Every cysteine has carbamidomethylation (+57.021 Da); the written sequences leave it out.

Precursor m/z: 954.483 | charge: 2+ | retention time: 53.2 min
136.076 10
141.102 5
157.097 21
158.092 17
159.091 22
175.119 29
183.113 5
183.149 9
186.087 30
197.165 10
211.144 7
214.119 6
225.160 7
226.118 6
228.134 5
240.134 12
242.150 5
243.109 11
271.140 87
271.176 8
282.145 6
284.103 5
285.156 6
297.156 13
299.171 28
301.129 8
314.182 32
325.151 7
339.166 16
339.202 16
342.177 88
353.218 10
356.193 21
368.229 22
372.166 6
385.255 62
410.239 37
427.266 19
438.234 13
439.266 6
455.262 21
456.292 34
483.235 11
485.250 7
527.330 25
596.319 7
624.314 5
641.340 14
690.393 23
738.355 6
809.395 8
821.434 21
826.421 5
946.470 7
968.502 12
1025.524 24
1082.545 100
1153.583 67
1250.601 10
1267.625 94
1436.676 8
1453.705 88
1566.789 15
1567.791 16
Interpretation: GVNALWNAGGFMYAAPIR, probability 99%
Modifications: none
Formula: C88H130N24O22S
Calculated mass: 1906.9512 Da
Backbone bonds with an ion: 15 of 17
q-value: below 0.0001
Neutral mass: 1906.951 Da
Ions assigned:
136.076 10 imm. Y
141.102 5 ?
157.097 21 b2
158.092 17 y1-17
159.091 22 imm. W
175.119 29 y1
183.113 5 ?
183.149 9 PI-28 internal
186.087 30 NA internal
197.165 10 ?
211.144 7 PI internal
214.119 6 VN internal
225.160 7 ?
226.118 6 ?
228.134 5 ?
240.134 12 AAP internal
242.150 5 ?
243.109 11 NAG internal
271.140 87 b3
271.176 8 y2-17
282.145 6 ?
284.103 5 ?
285.156 6 VNA internal
297.156 13 ?
299.171 28 NAL internal
301.129 8 WN internal
314.182 32 a4
325.151 7 b4-17
339.166 16 ?
339.202 16 ?
342.177 88 b4
353.218 10 AAPI internal
356.193 21 ?
368.229 22 y3-17
372.166 6 WNA internal
385.255 62 y3
410.239 37 ?
427.266 19 a5
438.234 13 b5-17
439.266 6 y4-17
455.262 21 b5
456.292 34 y4
483.235 11 ?
485.250 7 NALW internal
527.330 25 y5
596.319 7 ?
624.314 5 b6-17
641.340 14 b6
690.393 23 y6
738.355 6 b7-17
809.395 8 b8-17
821.434 21 y7
826.421 5 b8
946.470 7 ?
968.502 12 y8
1025.524 24 y9
1082.545 100 y10
1153.583 67 y11
1250.601 10 y12-17
1267.625 94 y12
1436.676 8 y13-17
1453.705 88 y13
1566.789 15 y14
1567.791 16 y14+i

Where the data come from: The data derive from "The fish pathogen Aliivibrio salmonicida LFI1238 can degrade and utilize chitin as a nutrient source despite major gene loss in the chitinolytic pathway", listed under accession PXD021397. Sample from Aliivibrio salmonicida LFI1238. Sample details: strain: LFI1238; medium: minimal medium with 1% beta-chitin as sole carbon source; time: mid-exponential phase. Proteolysis: trypsin. For these measurements the instrument was Q Exactive and fragmentation was done by HCD.